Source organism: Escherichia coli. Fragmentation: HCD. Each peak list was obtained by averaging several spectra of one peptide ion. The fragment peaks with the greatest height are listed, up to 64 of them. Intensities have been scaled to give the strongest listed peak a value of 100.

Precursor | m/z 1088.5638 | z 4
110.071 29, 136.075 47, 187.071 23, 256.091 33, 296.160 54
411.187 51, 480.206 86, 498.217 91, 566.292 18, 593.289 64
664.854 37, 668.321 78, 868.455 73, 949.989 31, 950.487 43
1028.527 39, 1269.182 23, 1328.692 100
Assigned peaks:
mz,ion
1328.692,y12
664.854,y12^2
868.455,y16^2
949.989,y17^2
1269.182,y25^2
296.160,b3
411.187,b4
498.217,b5
668.321,b7
1028.527,b20^2
480.206,b5-H2O
593.289,b6-H2O
187.071,internal AD
110.071,immonium H
136.075,immonium Y
950.487,y17^2 13C
Suggested sequence: E[Glu->pyro-Glu]IADSIGAYLFVDMAHVAGLVAAGVYPNPVPHAHVVTTTTHK (0.60); anything else (0.40)